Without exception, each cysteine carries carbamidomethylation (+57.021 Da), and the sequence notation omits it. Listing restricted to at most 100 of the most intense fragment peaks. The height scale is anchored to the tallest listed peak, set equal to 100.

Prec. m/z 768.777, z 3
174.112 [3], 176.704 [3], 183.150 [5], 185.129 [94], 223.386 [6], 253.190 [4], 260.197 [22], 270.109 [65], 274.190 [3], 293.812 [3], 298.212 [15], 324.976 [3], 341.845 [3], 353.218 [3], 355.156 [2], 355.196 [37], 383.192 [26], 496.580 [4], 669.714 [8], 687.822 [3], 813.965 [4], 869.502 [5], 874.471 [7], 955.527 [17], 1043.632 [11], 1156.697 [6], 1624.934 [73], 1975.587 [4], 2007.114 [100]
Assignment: IAIPGDLPEELIGQRLTVELK (prob. 0.90)
PTMs: none; Theoretical neutral mass: 2303.3100 Da; Matched intensity: 80%; Bonds covered: 8 of 20; Protein match: Uncharacterized protein (NVIE_026520, A0A060HP90); Position in protein: 199-219; Precursor neutral mass: 2303.309 Da; Order not shown by the fragments: I1-A2, G5-D6, P8-L11, G13-E19, L20-K21
Fragment ions: 2007.114 is y18, 185.129 is b2, 1624.934 is y14, 270.109 is internal-PGD, 383.192 is internal-IPGD, 260.197 is y2, 955.527 is y17++, 298.212 is b3, 1043.632 is y9, 1156.697 is y10, 869.502 is y15++

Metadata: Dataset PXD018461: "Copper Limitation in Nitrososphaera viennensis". Organism: Nitrososphaera viennensis EN76. Recorded for this sample: strain: EN76; material: cells; treatment: copper limitation (TETA chelator); time: 13 days; extract: TRIzol protein extract. Enzymatic digestion was performed using trypsin. Instrument | Q Exactive Plus. The peak lists were processed by MaxQuant, which moves fragments of known charge to their 1+ m/z.